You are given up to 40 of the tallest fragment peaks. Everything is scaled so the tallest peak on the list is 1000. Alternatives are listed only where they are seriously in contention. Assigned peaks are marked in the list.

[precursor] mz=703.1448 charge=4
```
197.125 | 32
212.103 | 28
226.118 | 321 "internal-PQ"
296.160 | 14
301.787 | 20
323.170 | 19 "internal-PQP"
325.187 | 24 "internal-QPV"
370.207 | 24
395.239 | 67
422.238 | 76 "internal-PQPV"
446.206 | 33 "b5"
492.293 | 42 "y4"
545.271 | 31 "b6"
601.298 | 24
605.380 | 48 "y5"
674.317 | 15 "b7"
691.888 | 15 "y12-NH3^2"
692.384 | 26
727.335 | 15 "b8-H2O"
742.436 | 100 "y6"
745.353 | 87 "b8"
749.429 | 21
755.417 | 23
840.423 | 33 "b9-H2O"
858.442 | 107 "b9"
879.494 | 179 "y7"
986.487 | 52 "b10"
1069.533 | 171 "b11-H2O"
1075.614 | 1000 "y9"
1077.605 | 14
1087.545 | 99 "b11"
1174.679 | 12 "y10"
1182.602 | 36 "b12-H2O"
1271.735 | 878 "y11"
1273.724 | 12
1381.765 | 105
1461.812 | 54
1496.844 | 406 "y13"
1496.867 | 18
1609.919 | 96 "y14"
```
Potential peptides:
1) SGLGMVEAIQTILPQPVPVHHLGLFR (prob. 0.99)
Mods: none
Molecular formula: C129H209N35O33S
Cleavages seen: 16 of 25
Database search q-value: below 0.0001
Protein: uracil phosphoribosyltransferase (SMACR_00078, A0A8S8ZHV5)
Protein positions: 87-112
Protein's organism: Sordaria macrospora
Order not shown by the fragments: S1-M5, P14-Q15, P18-V19, G23-R26

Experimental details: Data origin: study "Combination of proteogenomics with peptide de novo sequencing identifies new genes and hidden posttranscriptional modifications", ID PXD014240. The analysed material came from Sordaria macrospora. Conditions of this sample: strain: R19027 (wild type); genotype: wild type; genome: PRJNA391581; material: mycelium; time: 7 days; medium: BMM liquid medium; method: trypsin digestion, pH 8. enzyme=trypsin.